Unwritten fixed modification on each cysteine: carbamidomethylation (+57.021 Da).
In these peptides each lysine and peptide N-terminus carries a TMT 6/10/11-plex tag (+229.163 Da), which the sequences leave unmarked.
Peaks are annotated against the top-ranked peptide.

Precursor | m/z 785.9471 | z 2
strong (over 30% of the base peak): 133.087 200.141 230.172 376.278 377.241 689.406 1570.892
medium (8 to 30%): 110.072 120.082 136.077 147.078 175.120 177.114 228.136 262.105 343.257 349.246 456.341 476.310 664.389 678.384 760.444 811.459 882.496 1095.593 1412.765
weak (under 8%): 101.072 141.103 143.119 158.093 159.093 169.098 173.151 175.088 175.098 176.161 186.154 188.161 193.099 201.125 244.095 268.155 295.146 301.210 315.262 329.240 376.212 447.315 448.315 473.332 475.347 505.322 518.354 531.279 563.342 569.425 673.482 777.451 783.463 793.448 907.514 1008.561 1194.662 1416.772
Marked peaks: y1 +K at 376.278 | y2 +E at 505.322 | y4 +PS at 689.406 | y5 +A at 760.444 | y6 +F at 907.514 | y7 +T at 1008.561 | y8 +S at 1095.593 | y9 +V at 1194.662 | b1 +F at 377.241 | b2 +V at 476.310 | b3 +S at 563.342 | b4 +T at 664.389 | b5 +F at 811.459 | b6 +A at 882.496 | b5-H2O at 793.448 | a1 at 349.246 | a2 at 448.315 | a5 at 783.463 | precursor at 1570.892 | immonium F at 120.082 | cleaved tag at 230.172
Peptide: FVSTFAPSEK
Estimated confidence: high, 99%
PTMs: only the fixed ones
Calculated mass: 1569.8808 Da
Matched intensity: 54%
Backbone bonds with an ion: 8 of 9
Neutral mass: 1569.880 Da
Peptide ends: one end was not made by the enzyme

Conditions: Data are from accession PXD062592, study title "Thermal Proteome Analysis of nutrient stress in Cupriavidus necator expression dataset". Taxonomy: Cupriavidus necator H16. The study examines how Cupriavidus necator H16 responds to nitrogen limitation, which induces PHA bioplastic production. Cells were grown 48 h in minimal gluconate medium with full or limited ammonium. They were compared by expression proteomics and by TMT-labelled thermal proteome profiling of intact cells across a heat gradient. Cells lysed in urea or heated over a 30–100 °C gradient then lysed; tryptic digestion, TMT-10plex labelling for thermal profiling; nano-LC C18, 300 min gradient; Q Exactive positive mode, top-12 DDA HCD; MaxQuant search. Sample details: strain: H16; material: cells. Proteins were proteolysed with trypsin. Acquisition instrument: Q Exactive. The software merged each recognised isotope cluster into one peak at charge 1.